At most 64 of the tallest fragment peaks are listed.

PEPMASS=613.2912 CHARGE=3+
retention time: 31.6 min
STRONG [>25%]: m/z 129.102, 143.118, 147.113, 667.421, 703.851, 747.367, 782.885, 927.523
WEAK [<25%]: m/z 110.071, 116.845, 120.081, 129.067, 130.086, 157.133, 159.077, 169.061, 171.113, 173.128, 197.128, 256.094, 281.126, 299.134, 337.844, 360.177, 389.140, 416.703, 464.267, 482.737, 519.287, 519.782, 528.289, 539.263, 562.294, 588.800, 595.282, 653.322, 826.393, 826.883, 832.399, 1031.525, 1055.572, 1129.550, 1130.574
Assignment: EGSASTEVLRTEAEQCK
Est. probability: 99%
Molecular formula: C73H124N22O31S
Mass error: -0.3 ppm
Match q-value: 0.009
Neutral mass: 1836.852 Da
Order not fixed by the main ion series: E1-G2, R10-C16
Assignments: y1-H2O at 129.102 | y1-NH3 at 130.086 | y1 at 147.113 | a2 at 159.077 | b2-H2O at 169.061 | b3-H2O at 256.094 | y5-NH3 2+ at 281.126 | y8 2+ at 482.737 | y9 2+ at 539.263 | y10 2+ at 588.800 | y11 2+ at 653.322 | y12 2+ at 703.851 | y13 2+ at 747.367 | y14 2+ at 782.885 | y15 2+ at 826.393

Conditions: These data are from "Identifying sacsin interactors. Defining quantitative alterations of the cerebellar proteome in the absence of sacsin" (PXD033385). The study's record names Homo sapiens and Mus musculus. Recorded for this sample: strain: C57BL/6; material: cerebellum; genotype: Sacs knockout; extract: whole tissue lysate (8 M urea); method: Orbitrap Exploris 480. Enzymatic digestion was performed using trypsin. The spectra were recorded with HCD fragmentation.